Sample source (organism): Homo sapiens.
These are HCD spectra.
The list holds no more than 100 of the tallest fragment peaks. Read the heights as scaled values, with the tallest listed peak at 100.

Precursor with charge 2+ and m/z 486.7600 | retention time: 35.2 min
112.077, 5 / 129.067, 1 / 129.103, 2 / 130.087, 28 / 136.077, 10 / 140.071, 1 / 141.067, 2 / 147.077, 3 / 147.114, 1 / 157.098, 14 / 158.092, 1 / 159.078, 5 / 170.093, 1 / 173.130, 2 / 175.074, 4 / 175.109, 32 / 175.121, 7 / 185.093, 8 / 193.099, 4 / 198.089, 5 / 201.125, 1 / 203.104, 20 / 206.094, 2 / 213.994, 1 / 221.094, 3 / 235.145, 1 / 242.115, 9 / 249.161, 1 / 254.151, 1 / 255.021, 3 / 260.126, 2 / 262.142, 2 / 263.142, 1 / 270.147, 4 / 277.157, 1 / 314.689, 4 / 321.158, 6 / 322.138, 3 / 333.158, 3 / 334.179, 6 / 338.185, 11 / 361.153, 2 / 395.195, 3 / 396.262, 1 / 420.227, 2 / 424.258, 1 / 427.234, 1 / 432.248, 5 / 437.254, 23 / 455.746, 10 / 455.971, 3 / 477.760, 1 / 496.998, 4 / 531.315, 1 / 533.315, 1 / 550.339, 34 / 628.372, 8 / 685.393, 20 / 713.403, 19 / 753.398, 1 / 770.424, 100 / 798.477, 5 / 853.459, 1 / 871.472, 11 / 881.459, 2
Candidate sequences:
#1 TTGYLVYR: 90%
Modifications: none | Elemental formula: C45H69N11O13 | Theoretical neutral mass: 971.5076 Da | Precursor mass error: -2.2 ppm | Explained intensity: 68% | Precursor neutral mass: 971.505 Da
Identified fragments: y6 770.424, y4 550.339, a2 175.109, y3 437.254, b2 203.104, y5 713.403, y7 871.472, y2 338.185, imm. Y 136.077, b3-H2O 242.115, b2-H2O 185.093, y1 175.121, GYL internal 334.179, y2-NH3 321.158, TG internal 159.078, GY-CO internal 193.099, GY internal 221.094, b3 260.126, y3-NH3 420.227, TG-H2O internal 141.067, YL-CO internal 249.161, y7-H2O 853.459, y4-NH3 533.315, precursor-H2O++ 477.760, y1-NH3 158.092, y6-NH3 753.398, VY internal 263.142, YL internal 277.157, VY-CO internal 235.145, y7-H2O++ 427.234